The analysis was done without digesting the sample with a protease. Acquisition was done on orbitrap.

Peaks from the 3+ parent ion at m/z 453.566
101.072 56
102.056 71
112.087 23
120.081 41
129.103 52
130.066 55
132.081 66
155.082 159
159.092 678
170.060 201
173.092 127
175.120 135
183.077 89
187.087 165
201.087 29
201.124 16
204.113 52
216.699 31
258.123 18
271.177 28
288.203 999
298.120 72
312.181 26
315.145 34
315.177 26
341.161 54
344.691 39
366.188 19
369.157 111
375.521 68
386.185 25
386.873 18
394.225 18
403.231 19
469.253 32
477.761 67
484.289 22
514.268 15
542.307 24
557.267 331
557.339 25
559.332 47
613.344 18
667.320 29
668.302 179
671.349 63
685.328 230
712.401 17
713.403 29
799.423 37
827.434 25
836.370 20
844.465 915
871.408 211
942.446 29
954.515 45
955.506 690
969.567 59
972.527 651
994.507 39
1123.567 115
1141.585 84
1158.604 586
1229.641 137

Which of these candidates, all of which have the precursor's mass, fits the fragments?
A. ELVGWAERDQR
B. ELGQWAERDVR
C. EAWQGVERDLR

The answer is EAWQGVERDLR, option C. Matching b and y ions: 2 for A, 3 for B and 11 for C.

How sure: almost certain
Fragment ions: 101.072 = immonium Q; 102.056 = a1; 112.087 = immonium R-NH3; 159.092 = immonium W; 173.092 = a2; 175.120 = y1; 183.077 = b2-H2O; 201.087 = b2; 258.123 = internal-AW; 271.177 = y2-NH3; 288.203 = y2; 315.145 = internal-WQ; 344.691 = y5 2+; 369.157 = b3-H2O; 386.185 = internal-AWQ; 386.873 = y9 3+; 394.225 = y6 2+; 403.231 = y3; 477.761 = y8-H2O 2+; 542.307 = y4-NH3; 559.332 = y4; 671.349 = y5-NH3; 827.434 = y7-NH3; 844.465 = y7; 954.515 = y8-H2O; 955.506 = y8-NH3; 972.527 = y8; 1141.585 = y9-NH3; 1158.604 = y9; 1229.641 = y10